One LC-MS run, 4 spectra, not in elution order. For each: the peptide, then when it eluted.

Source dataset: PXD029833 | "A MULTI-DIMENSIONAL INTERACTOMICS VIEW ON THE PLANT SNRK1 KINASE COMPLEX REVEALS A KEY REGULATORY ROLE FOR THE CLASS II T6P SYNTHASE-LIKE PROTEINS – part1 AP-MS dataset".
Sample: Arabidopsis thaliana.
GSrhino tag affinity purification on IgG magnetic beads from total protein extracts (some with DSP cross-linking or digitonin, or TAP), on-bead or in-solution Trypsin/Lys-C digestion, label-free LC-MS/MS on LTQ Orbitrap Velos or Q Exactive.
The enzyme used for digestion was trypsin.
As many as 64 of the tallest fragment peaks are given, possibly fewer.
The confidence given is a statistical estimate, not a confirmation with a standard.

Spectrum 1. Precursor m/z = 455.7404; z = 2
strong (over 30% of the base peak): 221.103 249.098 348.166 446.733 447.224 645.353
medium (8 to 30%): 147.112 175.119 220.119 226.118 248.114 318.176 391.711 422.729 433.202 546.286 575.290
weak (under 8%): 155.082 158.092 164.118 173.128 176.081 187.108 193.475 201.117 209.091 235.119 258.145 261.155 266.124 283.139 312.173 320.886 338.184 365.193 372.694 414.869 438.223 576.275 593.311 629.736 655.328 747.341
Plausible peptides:
- QHVIDGNK	0.99
Identified fragments:
* 147.112 = y1
* 261.155 = y2
* 318.176 = y3
* 433.202 = y4
* 546.286 = y5
* 645.353 = y6
* 391.711 = y7^2
* 266.124 = b2
* 365.193 = b3
* 248.114 = b2-H2O
* 249.098 = b2-NH3
* 348.166 = b3-NH3
* 575.290 = b5-H2O
* 576.275 = b5-NH3
* 747.341 = b7-NH3
* 446.733 = precursor-H2O^2
* 447.224 = precursor-NH3^2
Eluted at 20.2 min

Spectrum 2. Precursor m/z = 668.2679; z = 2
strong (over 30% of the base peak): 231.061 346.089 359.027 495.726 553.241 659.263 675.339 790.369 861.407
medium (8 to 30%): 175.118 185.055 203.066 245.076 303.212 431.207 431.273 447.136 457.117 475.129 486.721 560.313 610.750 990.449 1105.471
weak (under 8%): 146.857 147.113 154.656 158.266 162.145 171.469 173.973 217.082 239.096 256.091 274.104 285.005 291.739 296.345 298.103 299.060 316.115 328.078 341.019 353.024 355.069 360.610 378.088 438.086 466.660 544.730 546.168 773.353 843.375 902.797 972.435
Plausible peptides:
- DDDEADDEQKR	0.99
Identified fragments:
* 175.118 = y1
* 303.212 = y2
* 431.273 = y3
* 560.313 = y4
* 675.339 = y5
* 790.369 = y6
* 861.407 = y7
* 431.207 = y7^2
* 990.449 = y8
* 495.726 = y8^2
* 1105.471 = y9
* 553.241 = y9^2
* 610.750 = y10^2
* 231.061 = b2
* 346.089 = b3
* 475.129 = b4
* 546.168 = b5
* 773.353 = y6-NH3
* 972.435 = y8-H2O
* 486.721 = y8-H2O^2
* 544.730 = y9-NH3^2
* 328.078 = b3-H2O
* 457.117 = b4-H2O
* 203.066 = a2
* 447.136 = a4
* 659.263 = precursor-H2O^2
* 217.082 = int. DE-CO
* 245.076 = int. DE
* 298.103 = int. DEA-H2O
* 316.115 = int. DEA
Eluted at 19.8 min

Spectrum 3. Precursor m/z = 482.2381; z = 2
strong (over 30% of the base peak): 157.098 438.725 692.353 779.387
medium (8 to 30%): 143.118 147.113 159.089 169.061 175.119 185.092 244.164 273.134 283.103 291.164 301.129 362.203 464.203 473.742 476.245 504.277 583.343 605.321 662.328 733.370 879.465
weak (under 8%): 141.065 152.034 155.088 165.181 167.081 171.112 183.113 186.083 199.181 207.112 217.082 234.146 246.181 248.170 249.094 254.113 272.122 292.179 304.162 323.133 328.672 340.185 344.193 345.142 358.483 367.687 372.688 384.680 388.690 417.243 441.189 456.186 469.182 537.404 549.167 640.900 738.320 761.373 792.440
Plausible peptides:
- SPSSTSLER	0.90
Identified fragments:
* 175.119 = y1
* 304.162 = y2
* 417.243 = y3
* 504.277 = y4
* 605.321 = y5
* 692.353 = y6
* 779.387 = y7
* 438.725 = y8^2
* 185.092 = b2
* 272.122 = b3
* 761.373 = y7-H2O
* 167.081 = b2-H2O
* 254.113 = b3-H2O
* 157.098 = a2
Eluted at 22.5 min

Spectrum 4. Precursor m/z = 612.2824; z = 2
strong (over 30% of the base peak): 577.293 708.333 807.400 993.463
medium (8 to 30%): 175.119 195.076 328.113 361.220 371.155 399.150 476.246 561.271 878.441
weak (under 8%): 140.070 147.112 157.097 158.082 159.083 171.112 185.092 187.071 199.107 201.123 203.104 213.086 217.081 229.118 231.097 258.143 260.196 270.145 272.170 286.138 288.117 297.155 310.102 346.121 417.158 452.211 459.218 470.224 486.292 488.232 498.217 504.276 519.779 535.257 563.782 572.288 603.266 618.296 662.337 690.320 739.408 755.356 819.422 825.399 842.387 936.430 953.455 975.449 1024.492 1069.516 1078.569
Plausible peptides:
- ETDAVMTDSVR	0.99
Identified fragments:
* 175.119 = y1
* 361.220 = y3
* 476.246 = y4
* 577.293 = y5
* 708.333 = y6
* 807.400 = y7
* 878.441 = y8
* 993.463 = y9
* 231.097 = b2
* 346.121 = b3
* 417.158 = b4
* 459.218 = y4-NH3
* 690.320 = y6-H2O
* 975.449 = y9-H2O
* 488.232 = y9-H2O^2
* 213.086 = b2-H2O
* 328.113 = b3-H2O
* 399.150 = b4-H2O
* 498.217 = b5-H2O
* 203.104 = a2
* 171.112 = int. AV
* 187.071 = int. DA
* 217.081 = int. TD
* 286.138 = int. DAV
* 288.117 = int. TDA
Eluted at 25.7 min